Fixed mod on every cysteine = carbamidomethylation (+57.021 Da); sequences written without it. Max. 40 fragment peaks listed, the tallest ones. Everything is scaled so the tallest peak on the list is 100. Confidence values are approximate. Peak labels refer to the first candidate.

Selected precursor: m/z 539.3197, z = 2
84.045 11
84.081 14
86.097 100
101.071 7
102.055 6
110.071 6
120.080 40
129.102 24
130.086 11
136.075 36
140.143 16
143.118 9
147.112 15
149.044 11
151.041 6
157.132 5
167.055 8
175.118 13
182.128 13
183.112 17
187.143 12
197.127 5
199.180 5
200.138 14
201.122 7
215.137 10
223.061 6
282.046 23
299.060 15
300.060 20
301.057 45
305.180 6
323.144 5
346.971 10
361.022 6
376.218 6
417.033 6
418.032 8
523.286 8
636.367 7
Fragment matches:
mz,ion
147.112,y1
305.180,y3
376.218,y4
523.286,y5
636.367,y6
129.102,y1-H2O
130.086,y1-NH3
101.071,a1
200.138,a2
84.045,Imm-Q-NH3
84.081,Imm-K-NH3
86.097,Imm-L/I
120.080,Imm-F
Putative IDs:
- QVTIIFAGTK - 99%
PTMs: none
Elemental formula: C50H84N12O14
Monoisotopic mass: 1076.6230 Da
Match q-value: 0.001
Source protein: ATP synthase subunit alpha (atpA, A0A521G3K6)
Position in protein: 433-442

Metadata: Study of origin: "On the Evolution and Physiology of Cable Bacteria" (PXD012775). In terms of species, the sample is from Candidatus Electronema. Sediment bead-beaten in Tris buffer; supernatant aliquots lyophilized, treated with 0–100% formic acid, SDS-PAGE with 8 M urea loading buffer, in-gel digestion; label-free nanoLC-MS/MS (Ultimate3000, Q Exactive, HCD); searched against Ca. Electronema GS draft genome. Cleavage enzyme: trypsin. MS instrument: Q Exactive. Fragments with a clear isotope pattern were recalculated as singly charged ions.